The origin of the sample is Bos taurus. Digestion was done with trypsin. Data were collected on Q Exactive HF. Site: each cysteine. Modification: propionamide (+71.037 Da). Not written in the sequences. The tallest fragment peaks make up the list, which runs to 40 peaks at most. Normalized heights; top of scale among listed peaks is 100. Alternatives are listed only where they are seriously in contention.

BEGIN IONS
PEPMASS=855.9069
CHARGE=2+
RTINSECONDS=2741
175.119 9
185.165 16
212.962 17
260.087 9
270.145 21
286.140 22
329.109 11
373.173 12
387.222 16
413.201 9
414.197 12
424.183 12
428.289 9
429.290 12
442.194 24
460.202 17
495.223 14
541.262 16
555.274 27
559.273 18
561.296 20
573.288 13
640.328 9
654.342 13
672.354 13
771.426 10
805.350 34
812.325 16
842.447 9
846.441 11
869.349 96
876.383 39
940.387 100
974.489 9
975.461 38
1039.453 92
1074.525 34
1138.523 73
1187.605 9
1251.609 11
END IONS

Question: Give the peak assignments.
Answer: y4 (495.223), y7 +GME (812.325), y8 +G (869.349), y9 +A (940.387), y10 +V (1039.453), y11 +V (1138.523), y12 +I (1251.609), b3 +IGD (286.140), b4 +S (373.173), b5 +S (460.202), b6 +I (573.288), b7 +V (672.354), b8 +V (771.426), y8-CH4SO (805.350), y9-CH4SO (876.383), y10-CH4SO (975.461), y11-CH4SO (1074.525), y12-CH4SO (1187.605), b5-H2O (442.194), b6-H2O (555.274), b7-H2O (654.342), GDS internal (260.087), SSIV internal (387.222)

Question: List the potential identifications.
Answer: IGDSSIVVAGGMENM[+15.9949]SK
Probability: 0.98
Could also be: none close

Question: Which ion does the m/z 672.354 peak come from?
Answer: m/z 672.354, ion b7, the first 7 residues (IGDSSIV), charge 1+.

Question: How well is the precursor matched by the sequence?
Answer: The theoretical value, m/z 855.9055, yields a relative error of +1.7 ppm.